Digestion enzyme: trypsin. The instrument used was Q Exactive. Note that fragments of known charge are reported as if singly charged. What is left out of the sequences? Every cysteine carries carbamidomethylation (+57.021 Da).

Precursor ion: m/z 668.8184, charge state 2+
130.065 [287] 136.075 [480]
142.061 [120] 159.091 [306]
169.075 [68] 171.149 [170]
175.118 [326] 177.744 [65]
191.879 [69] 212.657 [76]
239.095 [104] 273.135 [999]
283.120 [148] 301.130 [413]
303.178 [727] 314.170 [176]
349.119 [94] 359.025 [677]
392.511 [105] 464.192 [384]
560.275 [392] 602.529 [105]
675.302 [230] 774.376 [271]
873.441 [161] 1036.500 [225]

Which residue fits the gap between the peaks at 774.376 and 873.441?
A residue mass of 99.068, that of valine (V), matches the observed gap of 99.065.

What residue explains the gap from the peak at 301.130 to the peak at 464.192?
Observed 163.062, residue mass 163.063, matched to tyrosine (Y).

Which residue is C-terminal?
R, that is, arginine.

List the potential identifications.
1. NWYVVDAADQR	confident

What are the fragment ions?
136.075 Y immonium | 159.091 W immonium | 175.118 y(1) | 273.135 a(2) | 283.120 b(2)-H2O | 301.130 b(2) | 303.178 y(2) | 314.170 int. VVD | 464.192 b(3) | 560.275 y(5) | 675.302 y(6) | 774.376 y(7) | 873.441 y(8) | 1036.500 y(9)

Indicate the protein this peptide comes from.
Large ribosomal subunit protein uL13 (rplM, Q31L33), residues 15 to 25.

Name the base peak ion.
Ion a(2) is the peak at m/z 273.135: the first 2 residues (NW), charge 1+, minus CO.